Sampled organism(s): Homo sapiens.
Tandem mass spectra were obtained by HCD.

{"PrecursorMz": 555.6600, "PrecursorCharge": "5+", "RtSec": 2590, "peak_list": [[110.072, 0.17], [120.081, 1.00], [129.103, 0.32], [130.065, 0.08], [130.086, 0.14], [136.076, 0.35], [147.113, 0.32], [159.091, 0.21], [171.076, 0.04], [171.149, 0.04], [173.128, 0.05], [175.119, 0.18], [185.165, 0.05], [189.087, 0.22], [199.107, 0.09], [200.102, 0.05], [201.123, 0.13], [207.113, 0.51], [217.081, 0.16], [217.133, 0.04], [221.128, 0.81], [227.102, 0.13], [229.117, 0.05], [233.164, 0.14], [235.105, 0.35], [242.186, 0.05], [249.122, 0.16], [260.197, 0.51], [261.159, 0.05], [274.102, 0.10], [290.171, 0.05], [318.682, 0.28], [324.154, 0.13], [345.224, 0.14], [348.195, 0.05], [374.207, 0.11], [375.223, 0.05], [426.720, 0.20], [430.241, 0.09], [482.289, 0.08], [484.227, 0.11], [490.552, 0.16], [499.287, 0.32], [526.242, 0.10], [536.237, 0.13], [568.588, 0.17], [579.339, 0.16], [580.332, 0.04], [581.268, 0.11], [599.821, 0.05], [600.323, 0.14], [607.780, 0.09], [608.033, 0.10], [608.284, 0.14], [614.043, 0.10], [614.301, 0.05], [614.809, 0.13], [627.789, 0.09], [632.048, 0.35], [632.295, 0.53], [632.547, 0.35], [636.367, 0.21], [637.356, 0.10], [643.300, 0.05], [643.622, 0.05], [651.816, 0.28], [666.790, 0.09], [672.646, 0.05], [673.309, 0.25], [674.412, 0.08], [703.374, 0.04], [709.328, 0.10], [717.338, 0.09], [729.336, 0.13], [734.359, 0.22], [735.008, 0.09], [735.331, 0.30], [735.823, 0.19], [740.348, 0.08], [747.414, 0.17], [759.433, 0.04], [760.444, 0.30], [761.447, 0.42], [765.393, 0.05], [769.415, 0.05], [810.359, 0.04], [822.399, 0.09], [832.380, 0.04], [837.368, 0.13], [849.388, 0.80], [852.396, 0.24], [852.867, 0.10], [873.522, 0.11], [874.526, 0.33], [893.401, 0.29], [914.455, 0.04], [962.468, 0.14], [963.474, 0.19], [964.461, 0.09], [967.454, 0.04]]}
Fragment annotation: 175.119 is y1; 345.224 is y3; 482.289 is y4; 579.339 is y5; 290.171 is y5++; 636.367 is y6; 318.682 is y6++; 765.393 is y7; 426.720 is y8++; 967.454 is y9; 484.227 is y9++; 666.790 is y12++; 735.331 is y13++; 490.552 is y13+++; 536.237 is y14+++; 852.396 is y15++; 568.588 is y15+++; 672.646 is y18+++; 249.122 is b2; 822.399 is b14++; 810.359 is b21+++; 740.348 is b6-H2O; 221.128 is a2; 274.102 is internal SEG; 324.154 is internal PPE; 581.268 is internal PPEWA; 709.328 is internal PPEWAQ; 110.072 is Imm-H; 120.081 is Imm-F; 136.076 is Imm-Y; 159.091 is Imm-W
Top candidate: TFPPEWAQLPHHDSYDSEGPHGLR picked at isotope +1
Assignment confidence: fairly high, 90%
Mods: none
Theoretical neutral mass: 2772.2681 Da
Explained intensity: 35%
Bond coverage: 15 of 23
Protein: Gamma-glutamylaminecyclotransferase (GGACT, Q9BVM4)
Protein's organism: Homo sapiens
Measured neutral mass: 2773.264 Da (M+1 peak)
Stretches of unproven order: T1-F2, P3-W6, A7-L9, D13-S14, G22-L23